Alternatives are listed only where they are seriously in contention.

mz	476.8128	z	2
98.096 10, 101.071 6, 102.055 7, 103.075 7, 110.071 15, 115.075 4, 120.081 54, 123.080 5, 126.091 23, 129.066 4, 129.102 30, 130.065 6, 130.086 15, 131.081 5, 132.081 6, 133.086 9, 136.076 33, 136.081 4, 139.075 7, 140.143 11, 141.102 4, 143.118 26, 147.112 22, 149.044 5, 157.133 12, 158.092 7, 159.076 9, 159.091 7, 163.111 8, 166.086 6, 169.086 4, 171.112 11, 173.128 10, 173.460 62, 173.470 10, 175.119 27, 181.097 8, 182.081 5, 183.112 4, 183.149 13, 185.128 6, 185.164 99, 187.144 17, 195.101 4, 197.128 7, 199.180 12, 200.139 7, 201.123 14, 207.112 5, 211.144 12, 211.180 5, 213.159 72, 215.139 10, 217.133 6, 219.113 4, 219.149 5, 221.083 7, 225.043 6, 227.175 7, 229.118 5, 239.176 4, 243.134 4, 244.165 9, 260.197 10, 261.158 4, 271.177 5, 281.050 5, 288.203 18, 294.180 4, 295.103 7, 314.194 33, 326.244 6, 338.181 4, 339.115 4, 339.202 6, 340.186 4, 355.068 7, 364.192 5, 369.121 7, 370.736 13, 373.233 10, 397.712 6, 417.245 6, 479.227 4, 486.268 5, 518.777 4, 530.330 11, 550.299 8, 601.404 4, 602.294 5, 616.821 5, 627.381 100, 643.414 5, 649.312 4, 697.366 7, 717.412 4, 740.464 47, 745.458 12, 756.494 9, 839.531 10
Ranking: {"IVLPIELR": "uncertain", "IVIPIELR": "uncertain"}
Precursor neutral mass: 951.611 Da
Ions assigned (top candidate):
* 102.055 = imm. E
* 158.092 = y_1-17
* 175.119 = y_1
* 185.164 = a_2
* 213.159 = b_2
* 271.177 = y_2-17
* 288.203 = y_2
* 314.194 = y_5^2
* 326.244 = b_3
* 340.186 = int. PIE
* 370.736 = y_6^2
* 417.245 = y_3
* 530.330 = y_4
* 627.381 = y_5
* 740.464 = y_6
* 839.531 = y_7

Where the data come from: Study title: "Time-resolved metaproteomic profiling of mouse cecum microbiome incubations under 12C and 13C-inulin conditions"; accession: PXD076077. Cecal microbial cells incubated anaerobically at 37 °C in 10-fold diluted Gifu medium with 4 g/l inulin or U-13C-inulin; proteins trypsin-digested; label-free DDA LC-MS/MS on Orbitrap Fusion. The protease here was trypsin. Spectra from Orbitrap Fusion, fragmentation method HCD.